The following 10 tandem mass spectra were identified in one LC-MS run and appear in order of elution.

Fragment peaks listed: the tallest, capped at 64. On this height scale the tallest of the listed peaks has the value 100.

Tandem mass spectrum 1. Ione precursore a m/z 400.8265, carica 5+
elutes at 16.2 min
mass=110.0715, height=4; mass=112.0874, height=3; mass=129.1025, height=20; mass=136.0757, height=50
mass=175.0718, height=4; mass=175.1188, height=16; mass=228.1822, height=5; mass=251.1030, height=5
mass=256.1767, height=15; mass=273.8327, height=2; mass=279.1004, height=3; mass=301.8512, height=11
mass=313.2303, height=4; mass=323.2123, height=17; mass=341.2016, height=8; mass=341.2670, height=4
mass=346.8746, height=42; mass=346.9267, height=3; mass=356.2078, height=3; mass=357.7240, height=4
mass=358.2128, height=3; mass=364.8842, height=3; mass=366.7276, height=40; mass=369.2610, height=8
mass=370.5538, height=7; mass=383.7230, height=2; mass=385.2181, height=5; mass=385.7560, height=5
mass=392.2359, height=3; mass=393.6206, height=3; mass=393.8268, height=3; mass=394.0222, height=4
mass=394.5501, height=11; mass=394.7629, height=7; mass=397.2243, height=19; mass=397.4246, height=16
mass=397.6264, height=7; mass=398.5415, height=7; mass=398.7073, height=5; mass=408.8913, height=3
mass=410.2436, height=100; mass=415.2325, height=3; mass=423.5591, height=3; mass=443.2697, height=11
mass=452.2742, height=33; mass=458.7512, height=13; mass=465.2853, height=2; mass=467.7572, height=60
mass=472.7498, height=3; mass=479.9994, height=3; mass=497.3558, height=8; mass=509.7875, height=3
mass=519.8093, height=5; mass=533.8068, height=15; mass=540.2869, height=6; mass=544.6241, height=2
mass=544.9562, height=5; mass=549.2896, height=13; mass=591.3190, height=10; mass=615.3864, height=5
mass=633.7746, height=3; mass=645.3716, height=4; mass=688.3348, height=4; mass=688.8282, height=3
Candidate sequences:
1. RVLKKYDYDSSSVRKR	99%
Explained peaks: Imm-R-NH3 at 112.0874; Imm-Y at 136.0757; internal-SS at 175.0718; y1 at 175.1188; a2 at 228.1822; internal-YD-CO at 251.1030; b2 at 256.1767; y7^3+ at 273.8327; internal-YD at 279.1004; b7^3+ at 301.8512; b5^2+ at 313.2303; y5^2+ at 323.2123; a3 at 341.2670; b8^3+ at 356.2078; y6-H2O^2+ at 357.7240; y6-NH3^2+ at 358.2128; y6^2+ at 366.7276; b3 at 369.2610; b6-H2O^2+ at 385.7560; b9^3+ at 394.5501; b6^2+ at 394.7629; prec-H2O^5+ at 397.2243; prec-NH3^5+ at 397.4246; prec-NH3^5+ isotope at 397.6264; y7^2+ at 410.2436; b10^3+ at 423.5591; b7-H2O^2+ at 443.2697; b7^2+ at 452.2742; y8-H2O^2+ at 458.7512; y8^2+ at 467.7572; b4 at 497.3558; b8^2+ at 533.8068; y9-H2O^2+ at 540.2869; y13^3+ at 544.6241; y13^3+ isotope at 544.9562; y9^2+ at 549.2896; b9^2+ at 591.3190; y11^2+ at 688.3348

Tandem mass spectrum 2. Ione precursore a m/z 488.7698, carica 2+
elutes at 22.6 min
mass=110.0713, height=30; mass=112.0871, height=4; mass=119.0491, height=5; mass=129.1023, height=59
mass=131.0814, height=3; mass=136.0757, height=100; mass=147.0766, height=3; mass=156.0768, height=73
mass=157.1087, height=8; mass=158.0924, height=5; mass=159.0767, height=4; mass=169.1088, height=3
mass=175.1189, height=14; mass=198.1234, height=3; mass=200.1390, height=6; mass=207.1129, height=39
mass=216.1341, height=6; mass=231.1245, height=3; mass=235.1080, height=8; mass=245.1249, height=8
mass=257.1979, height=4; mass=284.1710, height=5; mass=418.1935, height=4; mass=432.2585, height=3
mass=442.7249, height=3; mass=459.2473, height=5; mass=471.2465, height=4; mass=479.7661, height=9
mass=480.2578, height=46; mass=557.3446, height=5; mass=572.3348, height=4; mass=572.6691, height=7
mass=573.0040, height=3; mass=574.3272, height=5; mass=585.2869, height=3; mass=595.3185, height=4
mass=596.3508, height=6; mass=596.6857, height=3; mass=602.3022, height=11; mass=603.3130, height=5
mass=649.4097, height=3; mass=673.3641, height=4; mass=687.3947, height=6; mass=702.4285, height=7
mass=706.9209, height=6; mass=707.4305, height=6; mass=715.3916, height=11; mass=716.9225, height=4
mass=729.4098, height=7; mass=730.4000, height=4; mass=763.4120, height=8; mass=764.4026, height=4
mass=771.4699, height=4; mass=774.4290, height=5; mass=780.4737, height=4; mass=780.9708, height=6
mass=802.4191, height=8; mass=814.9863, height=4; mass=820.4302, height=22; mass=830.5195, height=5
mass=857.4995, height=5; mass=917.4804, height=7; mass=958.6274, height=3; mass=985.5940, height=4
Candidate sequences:
1. RGPAYGLSR	99%
Explained peaks: Imm-R-NH3 at 112.0871; Imm-Y at 136.0757; y1-H2O at 157.1087; y1-NH3 at 158.0924; y1 at 175.1189; y2-NH3 at 245.1249; y4 at 432.2585; prec-H2O^2+ at 479.7661; prec-NH3^2+ at 480.2578; b6-NH3 at 585.2869; y5 at 595.3185; b6 at 602.3022; a7 at 687.3947; b7 at 715.3916; y7 at 763.4120; a8 at 774.4290; b8 at 802.4191; y8 at 820.4302

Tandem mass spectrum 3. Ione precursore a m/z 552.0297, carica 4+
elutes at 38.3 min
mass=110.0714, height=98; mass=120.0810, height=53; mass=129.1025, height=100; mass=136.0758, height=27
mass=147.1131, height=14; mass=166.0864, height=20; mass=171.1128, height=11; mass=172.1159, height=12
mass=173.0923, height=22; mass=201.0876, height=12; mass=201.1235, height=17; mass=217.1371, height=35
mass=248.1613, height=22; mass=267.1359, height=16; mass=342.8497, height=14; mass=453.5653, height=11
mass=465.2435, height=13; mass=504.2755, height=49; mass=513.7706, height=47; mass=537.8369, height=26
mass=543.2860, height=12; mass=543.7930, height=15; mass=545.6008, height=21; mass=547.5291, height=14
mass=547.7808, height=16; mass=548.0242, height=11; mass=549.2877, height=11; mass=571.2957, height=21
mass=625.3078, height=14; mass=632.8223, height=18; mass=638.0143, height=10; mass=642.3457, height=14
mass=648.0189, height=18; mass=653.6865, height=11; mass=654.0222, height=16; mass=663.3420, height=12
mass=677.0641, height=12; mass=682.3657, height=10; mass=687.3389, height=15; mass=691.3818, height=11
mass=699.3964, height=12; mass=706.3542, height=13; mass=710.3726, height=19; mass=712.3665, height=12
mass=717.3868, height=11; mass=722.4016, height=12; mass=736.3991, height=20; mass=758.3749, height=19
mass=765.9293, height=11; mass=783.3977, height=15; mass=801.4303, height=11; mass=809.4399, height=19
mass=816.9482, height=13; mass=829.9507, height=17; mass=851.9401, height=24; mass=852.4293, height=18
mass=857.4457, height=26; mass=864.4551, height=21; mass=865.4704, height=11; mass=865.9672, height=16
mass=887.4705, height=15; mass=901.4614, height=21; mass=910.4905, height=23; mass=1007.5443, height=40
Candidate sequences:
1. AEEEKRLRHDVMAHVHTF	90%
Explained peaks: Imm-H at 110.0714; Imm-F at 120.0810; y1 at 166.0864; a2 at 173.0923; b2 at 201.0876; y2 at 267.1359; internal-EEKR at 543.2860; prec-H2O^4+ at 547.5291; prec-NH3^4+ at 547.7808; b10^2+ at 632.8223; b11^2+ at 682.3657; b13^2+ at 783.3977; b14^2+ at 851.9401; y14-NH3^2+ at 865.4704; y14-NH3^2+ isotope at 865.9672; b15^2+ at 901.4614
Probably mixed in: PPTVYEAVTK, 2+, precursor 552.80. Ions: y1 at 147.1131; y2 at 248.1613; b6 at 687.3389; y6 at 710.3726; b7 at 758.3749; y7 at 809.4399; b8 at 857.4457; y8 at 910.4905; y9 at 1007.5443

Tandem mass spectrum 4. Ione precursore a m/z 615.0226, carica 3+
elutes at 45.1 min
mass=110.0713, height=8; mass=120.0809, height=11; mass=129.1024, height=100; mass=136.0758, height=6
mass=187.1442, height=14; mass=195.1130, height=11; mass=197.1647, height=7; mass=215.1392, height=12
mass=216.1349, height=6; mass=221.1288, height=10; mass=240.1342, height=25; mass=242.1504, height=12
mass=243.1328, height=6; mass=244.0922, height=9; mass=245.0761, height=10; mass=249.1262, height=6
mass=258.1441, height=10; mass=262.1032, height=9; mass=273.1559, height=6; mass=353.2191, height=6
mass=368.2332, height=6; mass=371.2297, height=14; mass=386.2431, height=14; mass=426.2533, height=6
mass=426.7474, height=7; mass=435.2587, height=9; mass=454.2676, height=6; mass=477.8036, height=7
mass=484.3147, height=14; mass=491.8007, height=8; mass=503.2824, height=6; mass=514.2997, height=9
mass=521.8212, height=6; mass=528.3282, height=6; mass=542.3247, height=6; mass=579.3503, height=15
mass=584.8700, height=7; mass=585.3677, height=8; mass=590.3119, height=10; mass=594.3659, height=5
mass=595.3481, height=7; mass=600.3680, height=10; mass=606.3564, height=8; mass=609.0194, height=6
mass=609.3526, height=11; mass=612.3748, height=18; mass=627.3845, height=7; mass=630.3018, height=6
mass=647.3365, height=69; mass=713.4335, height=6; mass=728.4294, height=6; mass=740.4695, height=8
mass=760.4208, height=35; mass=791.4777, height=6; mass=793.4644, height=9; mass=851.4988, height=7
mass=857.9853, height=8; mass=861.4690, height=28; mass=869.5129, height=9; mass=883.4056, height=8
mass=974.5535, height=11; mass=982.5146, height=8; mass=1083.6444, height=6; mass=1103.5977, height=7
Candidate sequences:
1. KELIQKELTIGSKLQD	99%
Explained peaks: internal-LT-CO at 187.1442; internal-LT at 215.1392; internal-SK at 216.1349; b2-H2O at 240.1342; internal-IQ at 242.1504; internal-EL at 243.1328; y2-H2O at 244.0922; y2-NH3 at 245.0761; b2 at 258.1441; y2 at 262.1032; internal-GSK at 273.1559; b3-H2O at 353.2191; b3 at 371.2297; internal-IGSK at 386.2431; b7-H2O^2+ at 426.2533; b7-NH3^2+ at 426.7474; b7^2+ at 435.2587; b4 at 484.3147; b8^2+ at 491.8007; y4 at 503.2824; b9^2+ at 542.3247; y5 at 590.3119; b5-H2O at 594.3659; b5-NH3 at 595.3481; prec-H2O^3+ at 609.0194; prec-NH3^3+ at 609.3526; b5 at 612.3748; b11^2+ at 627.3845; y6 at 647.3365; b6 at 740.4695; y7 at 760.4208; b14^2+ at 791.4777; y14^2+ at 793.4644; b7-H2O at 851.4988; y15^2+ at 857.9853; y8 at 861.4690; b7 at 869.5129; y9 at 974.5535; b9 at 1083.6444; y10 at 1103.5977

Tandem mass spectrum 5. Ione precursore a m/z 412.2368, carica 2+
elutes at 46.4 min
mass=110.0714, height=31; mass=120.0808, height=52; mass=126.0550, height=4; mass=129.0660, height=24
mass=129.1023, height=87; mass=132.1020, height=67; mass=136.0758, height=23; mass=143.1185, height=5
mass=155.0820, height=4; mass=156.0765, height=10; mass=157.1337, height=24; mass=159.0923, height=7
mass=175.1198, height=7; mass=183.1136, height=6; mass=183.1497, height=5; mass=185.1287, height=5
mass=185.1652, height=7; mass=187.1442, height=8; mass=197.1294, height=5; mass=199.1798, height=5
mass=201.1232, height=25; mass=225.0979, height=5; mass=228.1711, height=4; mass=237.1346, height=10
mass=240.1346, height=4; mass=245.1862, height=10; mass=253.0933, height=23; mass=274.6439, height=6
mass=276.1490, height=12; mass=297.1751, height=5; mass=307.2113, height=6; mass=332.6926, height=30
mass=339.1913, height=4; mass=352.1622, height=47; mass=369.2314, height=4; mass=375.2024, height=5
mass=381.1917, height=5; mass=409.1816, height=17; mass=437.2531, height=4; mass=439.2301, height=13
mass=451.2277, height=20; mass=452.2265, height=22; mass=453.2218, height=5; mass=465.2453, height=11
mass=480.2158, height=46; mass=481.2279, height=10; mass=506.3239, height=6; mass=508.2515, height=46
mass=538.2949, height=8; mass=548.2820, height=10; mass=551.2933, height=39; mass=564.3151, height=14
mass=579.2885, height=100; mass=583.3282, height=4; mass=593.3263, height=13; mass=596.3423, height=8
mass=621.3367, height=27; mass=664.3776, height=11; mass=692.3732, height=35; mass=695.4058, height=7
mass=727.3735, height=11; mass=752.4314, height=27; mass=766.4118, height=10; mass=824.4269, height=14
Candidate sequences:
1. AGVDHVIL	99%
Explained peaks: Imm-H at 110.0714; b2 at 129.0660; y1 at 132.1020; y2 at 245.1862; internal-VDH at 352.1622; internal-GVDH at 409.1816; internal-VDHV at 451.2277; a5 at 452.2265; internal-DHVI at 465.2453; b5 at 480.2158; a6 at 551.2933; b6 at 579.2885; y5 at 596.3423; a7 at 664.3776; b7 at 692.3732; y6 at 695.4058; y7 at 752.4314

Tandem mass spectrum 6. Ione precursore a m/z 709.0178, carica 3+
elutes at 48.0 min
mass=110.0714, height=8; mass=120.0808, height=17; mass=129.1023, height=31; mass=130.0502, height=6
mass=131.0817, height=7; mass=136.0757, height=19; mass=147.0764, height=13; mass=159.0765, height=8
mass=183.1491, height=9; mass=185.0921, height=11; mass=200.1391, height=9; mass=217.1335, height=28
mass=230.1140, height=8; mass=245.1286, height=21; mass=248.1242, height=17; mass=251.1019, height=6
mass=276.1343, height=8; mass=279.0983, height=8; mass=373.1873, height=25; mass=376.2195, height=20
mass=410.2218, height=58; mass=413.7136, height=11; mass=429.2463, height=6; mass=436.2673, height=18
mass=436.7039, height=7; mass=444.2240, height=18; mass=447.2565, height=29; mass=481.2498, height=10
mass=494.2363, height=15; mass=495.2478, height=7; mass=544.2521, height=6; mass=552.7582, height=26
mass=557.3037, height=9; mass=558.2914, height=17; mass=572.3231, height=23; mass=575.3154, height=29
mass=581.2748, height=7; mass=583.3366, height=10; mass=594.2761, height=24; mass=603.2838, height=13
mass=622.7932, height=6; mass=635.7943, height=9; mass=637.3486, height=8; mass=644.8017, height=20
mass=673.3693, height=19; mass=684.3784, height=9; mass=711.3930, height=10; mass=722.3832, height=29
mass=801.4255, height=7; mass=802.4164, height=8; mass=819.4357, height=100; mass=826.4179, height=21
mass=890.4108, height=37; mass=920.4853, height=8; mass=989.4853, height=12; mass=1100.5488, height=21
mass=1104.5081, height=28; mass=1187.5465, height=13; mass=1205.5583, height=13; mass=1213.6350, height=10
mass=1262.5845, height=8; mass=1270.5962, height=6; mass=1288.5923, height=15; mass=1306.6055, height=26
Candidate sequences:
1. KGIHFQDYDTTPFQAKTQ	99%
Explained peaks: Imm-H at 110.0714; Imm-F at 120.0808; y1-NH3 at 130.0502; Imm-Y at 136.0757; y1 at 147.0764; internal-AK at 200.1391; internal-PF-CO at 217.1335; y2-H2O at 230.1140; internal-PF at 245.1286; y2 at 248.1242; internal-DY-CO at 251.1019; internal-FQ at 276.1343; internal-DY at 279.0983; internal-PFQ at 373.1873; y3 at 376.2195; y7^2+ at 410.2218; b7^2+ at 413.7136; y4-H2O at 429.2463; b4 at 436.2673; internal-PFQA at 444.2240; y4 at 447.2565; b8^2+ at 495.2478; b9^2+ at 552.7582; y5-H2O at 557.3037; y5-NH3 at 558.2914; internal-PFQAK at 572.3231; y5 at 575.3154; b5 at 583.3366; b10-H2O^2+ at 594.2761; b10^2+ at 603.2838; b11-H2O^2+ at 644.8017; internal-PFQAKT at 673.3693; b6 at 711.3930; y6 at 722.3832; y7-H2O at 801.4255; y7-NH3 at 802.4164; y7 at 819.4357; b7 at 826.4179; y8 at 920.4853; b8 at 989.4853; b9 at 1104.5081; b10-H2O at 1187.5465; b10 at 1205.5583; b11-H2O at 1288.5923; b11 at 1306.6055

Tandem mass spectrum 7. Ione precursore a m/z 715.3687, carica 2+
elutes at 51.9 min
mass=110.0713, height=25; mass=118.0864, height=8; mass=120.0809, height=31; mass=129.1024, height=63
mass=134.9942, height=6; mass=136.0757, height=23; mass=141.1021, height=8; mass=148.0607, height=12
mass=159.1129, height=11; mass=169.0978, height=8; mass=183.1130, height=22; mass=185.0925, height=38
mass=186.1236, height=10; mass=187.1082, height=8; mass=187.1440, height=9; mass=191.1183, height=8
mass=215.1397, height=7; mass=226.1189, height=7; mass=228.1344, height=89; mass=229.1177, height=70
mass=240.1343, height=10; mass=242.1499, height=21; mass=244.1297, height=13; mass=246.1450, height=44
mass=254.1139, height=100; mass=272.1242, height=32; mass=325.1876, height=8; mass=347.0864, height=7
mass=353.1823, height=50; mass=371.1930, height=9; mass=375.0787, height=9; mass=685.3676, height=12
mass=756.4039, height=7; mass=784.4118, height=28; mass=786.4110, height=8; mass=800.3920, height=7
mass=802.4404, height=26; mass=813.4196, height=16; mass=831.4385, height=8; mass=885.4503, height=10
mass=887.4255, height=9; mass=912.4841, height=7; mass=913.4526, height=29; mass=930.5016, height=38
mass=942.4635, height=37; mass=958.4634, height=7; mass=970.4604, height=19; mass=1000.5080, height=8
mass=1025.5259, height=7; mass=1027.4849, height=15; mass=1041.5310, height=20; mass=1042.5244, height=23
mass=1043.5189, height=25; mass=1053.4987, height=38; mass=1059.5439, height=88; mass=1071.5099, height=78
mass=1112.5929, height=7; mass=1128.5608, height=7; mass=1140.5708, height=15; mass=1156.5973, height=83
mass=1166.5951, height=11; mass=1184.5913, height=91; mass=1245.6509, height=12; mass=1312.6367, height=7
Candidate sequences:
1. (+42.01)-AASVEQREGTIQV	99%
Explained peaks: y1 at 118.0864; internal-SV-CO at 159.1129; internal-SV-H2O at 169.0978; b2 at 185.0925; internal-SV at 187.1082; internal-TI-CO at 187.1440; internal-TI at 215.1397; y2-H2O at 228.1344; y2-NH3 at 229.1177; internal-IQ at 242.1499; a3 at 244.1297; y2 at 246.1450; b3-H2O at 254.1139; b3 at 272.1242; b4-H2O at 353.1823; b4 at 371.1930; y7 at 802.4404; y8-H2O at 912.4841; y8 at 930.5016; a9 at 942.4635; b9 at 970.4604; y9-H2O at 1041.5310; y9-NH3 at 1042.5244; a10 at 1043.5189; b10-H2O at 1053.4987; y9 at 1059.5439; b10 at 1071.5099; a11 at 1156.5973; b11 at 1184.5913; y11 at 1245.6509

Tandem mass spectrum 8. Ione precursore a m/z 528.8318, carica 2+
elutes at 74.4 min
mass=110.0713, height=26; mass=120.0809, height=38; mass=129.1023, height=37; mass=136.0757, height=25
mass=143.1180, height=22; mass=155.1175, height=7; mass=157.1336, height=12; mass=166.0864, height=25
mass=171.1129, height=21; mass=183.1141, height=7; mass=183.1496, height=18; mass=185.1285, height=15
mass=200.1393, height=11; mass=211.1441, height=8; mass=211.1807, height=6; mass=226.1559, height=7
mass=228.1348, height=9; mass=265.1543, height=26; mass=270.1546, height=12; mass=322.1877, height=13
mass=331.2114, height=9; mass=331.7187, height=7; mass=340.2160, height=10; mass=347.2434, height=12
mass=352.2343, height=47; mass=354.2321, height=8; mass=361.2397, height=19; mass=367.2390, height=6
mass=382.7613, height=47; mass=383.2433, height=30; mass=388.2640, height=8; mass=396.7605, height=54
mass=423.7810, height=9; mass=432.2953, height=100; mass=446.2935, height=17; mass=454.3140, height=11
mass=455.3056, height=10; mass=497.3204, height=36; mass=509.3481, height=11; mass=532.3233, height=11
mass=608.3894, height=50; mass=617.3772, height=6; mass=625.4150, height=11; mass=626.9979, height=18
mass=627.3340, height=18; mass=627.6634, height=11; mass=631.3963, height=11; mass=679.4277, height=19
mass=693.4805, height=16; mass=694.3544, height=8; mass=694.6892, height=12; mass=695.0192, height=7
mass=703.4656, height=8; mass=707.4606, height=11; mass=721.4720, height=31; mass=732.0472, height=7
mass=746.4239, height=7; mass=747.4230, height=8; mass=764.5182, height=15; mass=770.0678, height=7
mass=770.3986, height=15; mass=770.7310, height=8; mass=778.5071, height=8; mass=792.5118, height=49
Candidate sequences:
1. (+42.01)-ARLPKLAVF	99%
Explained peaks: Imm-F at 120.0809; y1 at 166.0864; y2 at 265.1543; b2 at 270.1546; b6-H2O^2+ at 352.2343; b6^2+ at 361.2397; b3 at 383.2433; b7^2+ at 396.7605; b8^2+ at 446.2935; internal-PKLAV at 509.3481; b5 at 608.3894; a6 at 693.4805; b6-H2O at 703.4656; b6 at 721.4720; a7 at 764.5182; b7 at 792.5118

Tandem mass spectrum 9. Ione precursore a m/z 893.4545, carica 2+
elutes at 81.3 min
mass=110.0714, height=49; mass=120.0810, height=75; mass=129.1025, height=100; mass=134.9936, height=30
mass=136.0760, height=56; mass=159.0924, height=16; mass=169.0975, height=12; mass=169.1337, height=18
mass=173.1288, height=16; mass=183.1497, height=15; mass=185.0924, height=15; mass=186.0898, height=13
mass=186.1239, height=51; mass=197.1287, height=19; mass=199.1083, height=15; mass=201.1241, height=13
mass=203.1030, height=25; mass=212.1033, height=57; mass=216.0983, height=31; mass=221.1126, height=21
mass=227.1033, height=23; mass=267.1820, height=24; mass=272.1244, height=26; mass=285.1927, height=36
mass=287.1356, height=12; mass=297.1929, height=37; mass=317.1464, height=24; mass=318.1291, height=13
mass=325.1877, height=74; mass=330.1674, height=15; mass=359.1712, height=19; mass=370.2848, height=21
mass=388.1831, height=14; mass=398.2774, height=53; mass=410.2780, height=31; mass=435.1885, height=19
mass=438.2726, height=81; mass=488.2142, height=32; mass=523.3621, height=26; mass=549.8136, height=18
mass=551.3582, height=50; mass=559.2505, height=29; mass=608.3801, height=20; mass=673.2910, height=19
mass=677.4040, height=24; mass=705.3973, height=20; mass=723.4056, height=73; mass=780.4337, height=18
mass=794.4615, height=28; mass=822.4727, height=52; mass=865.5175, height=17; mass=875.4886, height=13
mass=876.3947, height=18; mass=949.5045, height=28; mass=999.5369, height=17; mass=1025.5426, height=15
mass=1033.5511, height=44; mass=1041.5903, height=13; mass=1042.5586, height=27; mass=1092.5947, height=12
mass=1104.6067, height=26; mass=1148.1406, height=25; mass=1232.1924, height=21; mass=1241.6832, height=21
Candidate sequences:
1. PGGLLLGDVAPNFEANTT	99%
Explained peaks: Imm-F at 120.0810; y2-H2O at 203.1030; b3 at 212.1033; y2 at 221.1126; internal-GDV at 272.1244; internal-ANT at 287.1356; a4 at 297.1929; y3-H2O at 317.1464; y3-NH3 at 318.1291; b4 at 325.1877; internal-PNF at 359.1712; y4-H2O at 388.1831; a5 at 410.2780; b5 at 438.2726; internal-PNFE at 488.2142; a6 at 523.3621; b6 at 551.3582; internal-PNFEA at 559.2505; b7 at 608.3801; internal-PNFEAN at 673.2910; b8-H2O at 705.3973; b8 at 723.4056; b9 at 822.4727; b12 at 1104.6067

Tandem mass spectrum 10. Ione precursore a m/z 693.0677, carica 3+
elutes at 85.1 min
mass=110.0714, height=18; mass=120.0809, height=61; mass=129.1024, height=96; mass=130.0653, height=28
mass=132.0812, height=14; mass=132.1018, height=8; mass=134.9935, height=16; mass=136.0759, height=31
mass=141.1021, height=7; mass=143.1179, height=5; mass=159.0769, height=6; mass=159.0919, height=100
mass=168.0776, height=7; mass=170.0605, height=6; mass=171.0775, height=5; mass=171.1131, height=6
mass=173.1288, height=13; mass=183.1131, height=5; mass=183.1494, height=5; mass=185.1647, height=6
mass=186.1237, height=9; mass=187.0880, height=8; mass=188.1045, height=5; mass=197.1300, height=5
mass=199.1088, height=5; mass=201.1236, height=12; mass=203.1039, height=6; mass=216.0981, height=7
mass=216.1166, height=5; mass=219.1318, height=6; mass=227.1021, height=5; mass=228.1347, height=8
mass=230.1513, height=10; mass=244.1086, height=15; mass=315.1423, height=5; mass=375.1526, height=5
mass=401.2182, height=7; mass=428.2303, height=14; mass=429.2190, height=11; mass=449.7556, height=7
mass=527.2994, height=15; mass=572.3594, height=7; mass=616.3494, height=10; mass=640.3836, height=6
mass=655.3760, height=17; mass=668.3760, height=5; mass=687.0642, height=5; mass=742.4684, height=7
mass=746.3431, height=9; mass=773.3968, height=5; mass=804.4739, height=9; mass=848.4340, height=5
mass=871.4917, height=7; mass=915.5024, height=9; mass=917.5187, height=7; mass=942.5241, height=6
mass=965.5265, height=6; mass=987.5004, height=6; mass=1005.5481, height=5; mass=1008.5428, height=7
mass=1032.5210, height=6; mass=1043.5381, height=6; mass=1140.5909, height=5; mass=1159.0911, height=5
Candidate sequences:
1. (+42.01)-ALSRGLPRELAEAVAGGRVL	90%
Explained peaks: y1 at 132.1018; b5 at 527.2994; y6 at 572.3594; b6 at 640.3836; b12^2+ at 668.3760; prec-H2O^3+ at 687.0642; y8 at 742.4684; y16^2+ at 804.4739; y9 at 871.4917; b18-NH3^2+ at 915.5024; y18-NH3^2+ at 917.5187; y10 at 942.5241; b9-NH3 at 1005.5481

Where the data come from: Organisms in this study: Escherichia coli and Homo sapiens. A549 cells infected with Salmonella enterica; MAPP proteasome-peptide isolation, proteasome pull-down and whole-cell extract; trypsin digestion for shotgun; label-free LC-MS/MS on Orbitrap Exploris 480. Conditions of this sample: strain: A549; material: cells. Digestion protocol: none (no protease). Recorded with HCD fragmentation (instrument: Orbitrap Exploris 480).